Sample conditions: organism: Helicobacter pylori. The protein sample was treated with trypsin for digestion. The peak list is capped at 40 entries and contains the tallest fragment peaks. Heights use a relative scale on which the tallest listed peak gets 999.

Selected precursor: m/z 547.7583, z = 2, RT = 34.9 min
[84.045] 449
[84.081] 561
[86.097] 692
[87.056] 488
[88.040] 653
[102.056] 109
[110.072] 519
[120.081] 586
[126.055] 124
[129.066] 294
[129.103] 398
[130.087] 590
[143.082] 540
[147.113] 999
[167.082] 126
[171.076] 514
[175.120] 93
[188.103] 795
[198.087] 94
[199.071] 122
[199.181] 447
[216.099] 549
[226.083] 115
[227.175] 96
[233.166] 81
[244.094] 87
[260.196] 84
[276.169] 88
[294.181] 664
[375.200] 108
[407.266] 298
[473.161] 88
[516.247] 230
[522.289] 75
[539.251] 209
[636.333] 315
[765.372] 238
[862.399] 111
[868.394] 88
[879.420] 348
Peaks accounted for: 147.113 y_1 +K | 294.181 y_2 +F | 407.266 y_3 +L | 522.289 y_4 +D | 636.333 y_5 +N | 765.372 y_6 +E | 879.420 y_7 +N | 216.099 b_2 +NT | 129.103 y_1-H2O | 130.087 y_1-NH3 | 276.169 y_2-H2O | 862.399 y_7-NH3 | 198.087 b_2-H2O | 199.071 b_2-NH3 | 87.056 a_1 | 188.103 a_2 | 539.251 precursor-NH3++ | 226.083 internal NE-H2O | 244.094 internal NE | 473.161 internal NEND | 84.045 immonium E-H2O | 84.081 immonium K-NH3 | 86.097 immonium L/I | 88.040 immonium D | 102.056 immonium E | 120.081 immonium F
Possible identities:
- NTNENDLFK	99%
PTMs: none
Precursor error: -1.8 ppm
Share of listed intensity explained: 74%
Bonds covered: 7 of 8
Measured neutral mass: 1093.502 Da
Order not shown by the fragments: N1-T2